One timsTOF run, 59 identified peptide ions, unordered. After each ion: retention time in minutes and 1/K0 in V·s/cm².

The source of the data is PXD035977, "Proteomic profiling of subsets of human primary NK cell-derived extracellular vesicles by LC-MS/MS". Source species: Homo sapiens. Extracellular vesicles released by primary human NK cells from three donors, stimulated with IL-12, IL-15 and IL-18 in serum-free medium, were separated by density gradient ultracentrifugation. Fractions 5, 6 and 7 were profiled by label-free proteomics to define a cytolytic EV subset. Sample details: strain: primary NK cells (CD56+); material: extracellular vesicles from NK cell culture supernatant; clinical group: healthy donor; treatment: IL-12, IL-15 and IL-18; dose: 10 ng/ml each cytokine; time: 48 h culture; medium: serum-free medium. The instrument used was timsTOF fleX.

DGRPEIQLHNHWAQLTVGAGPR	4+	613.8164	24.6	0.909
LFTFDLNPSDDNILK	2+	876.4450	49.5	1.131
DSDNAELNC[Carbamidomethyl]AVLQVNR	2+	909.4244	27.4	1.103
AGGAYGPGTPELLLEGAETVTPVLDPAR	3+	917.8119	54.8	1.136
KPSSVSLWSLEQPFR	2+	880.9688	34.7	1.115
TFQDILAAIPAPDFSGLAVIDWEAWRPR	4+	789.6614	64.0	1.099
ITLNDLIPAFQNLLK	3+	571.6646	62.0	0.877
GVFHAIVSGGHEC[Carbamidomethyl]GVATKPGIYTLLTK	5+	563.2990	30.3	0.936
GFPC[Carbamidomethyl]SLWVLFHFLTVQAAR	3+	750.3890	62.2	1.011
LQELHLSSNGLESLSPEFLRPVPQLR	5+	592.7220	44.0	0.933
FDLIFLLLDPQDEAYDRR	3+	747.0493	58.9	0.972
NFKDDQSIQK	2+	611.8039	8.1	0.916
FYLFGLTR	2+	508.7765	40.4	0.861
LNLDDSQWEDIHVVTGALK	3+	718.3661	40.7	0.941
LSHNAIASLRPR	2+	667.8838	10.8	1.025
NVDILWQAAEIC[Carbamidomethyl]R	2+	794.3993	40.2	1.045
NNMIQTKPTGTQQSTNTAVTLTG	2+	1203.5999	21.7	1.273
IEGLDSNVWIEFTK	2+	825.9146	46.1	1.079
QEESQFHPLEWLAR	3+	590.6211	34.8	0.877
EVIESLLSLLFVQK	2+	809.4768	64.1	1.144
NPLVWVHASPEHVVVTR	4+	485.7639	24.8	0.878
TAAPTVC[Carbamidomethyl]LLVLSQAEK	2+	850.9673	38.4	1.118
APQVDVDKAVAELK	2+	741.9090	24.9	1.109
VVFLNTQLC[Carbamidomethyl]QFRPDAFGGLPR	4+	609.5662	45.5	0.913
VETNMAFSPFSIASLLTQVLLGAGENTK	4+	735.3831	65.7	0.991
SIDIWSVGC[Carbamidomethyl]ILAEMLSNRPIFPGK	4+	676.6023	65.3	0.966
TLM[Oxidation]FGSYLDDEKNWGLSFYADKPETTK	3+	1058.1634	42.9	1.185
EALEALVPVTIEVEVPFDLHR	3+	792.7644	56.2	1.028
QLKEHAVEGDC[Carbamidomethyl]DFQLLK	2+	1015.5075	20.7	1.194
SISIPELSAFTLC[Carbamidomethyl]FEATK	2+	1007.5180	56.2	1.207
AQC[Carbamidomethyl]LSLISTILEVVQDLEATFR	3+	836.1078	65.9	1.070
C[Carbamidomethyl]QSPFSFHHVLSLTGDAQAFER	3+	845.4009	35.1	0.979
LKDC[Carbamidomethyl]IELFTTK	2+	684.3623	23.6	0.997
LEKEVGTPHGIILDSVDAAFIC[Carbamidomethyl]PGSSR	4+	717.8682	37.4	1.022
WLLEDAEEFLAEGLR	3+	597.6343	61.6	0.900
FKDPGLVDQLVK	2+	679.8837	26.8	1.016
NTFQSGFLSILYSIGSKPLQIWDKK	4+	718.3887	59.2	0.973
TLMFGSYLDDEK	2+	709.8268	34.0	1.025
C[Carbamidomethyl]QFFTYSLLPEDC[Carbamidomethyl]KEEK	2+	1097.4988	34.1	1.266
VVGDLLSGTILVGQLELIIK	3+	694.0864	63.3	0.971
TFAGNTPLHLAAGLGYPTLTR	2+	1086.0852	38.5	1.251
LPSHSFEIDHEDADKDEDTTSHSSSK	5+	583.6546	11.1	0.899
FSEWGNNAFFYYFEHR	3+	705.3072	45.7	0.921
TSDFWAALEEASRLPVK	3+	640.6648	48.1	0.928
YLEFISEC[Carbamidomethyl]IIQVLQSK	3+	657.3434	59.7	0.907
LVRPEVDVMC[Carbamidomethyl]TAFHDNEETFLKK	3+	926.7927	31.4	1.133
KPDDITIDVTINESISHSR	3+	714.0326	25.9	1.008
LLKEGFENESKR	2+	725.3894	9.1	1.047
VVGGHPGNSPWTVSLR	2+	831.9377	21.4	1.140
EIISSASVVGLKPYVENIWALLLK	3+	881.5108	61.8	1.137
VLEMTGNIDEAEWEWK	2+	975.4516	40.9	1.140
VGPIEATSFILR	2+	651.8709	38.4	0.949
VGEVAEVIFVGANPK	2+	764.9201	34.8	1.133
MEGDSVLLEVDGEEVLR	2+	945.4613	41.9	1.151
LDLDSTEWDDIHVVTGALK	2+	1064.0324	45.0	1.246
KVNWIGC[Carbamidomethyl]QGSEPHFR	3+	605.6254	17.1	0.876
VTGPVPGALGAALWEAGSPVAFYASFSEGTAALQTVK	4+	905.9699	62.8	1.211
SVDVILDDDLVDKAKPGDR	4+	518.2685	28.1	0.860
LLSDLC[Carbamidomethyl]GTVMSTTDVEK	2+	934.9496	34.4	1.129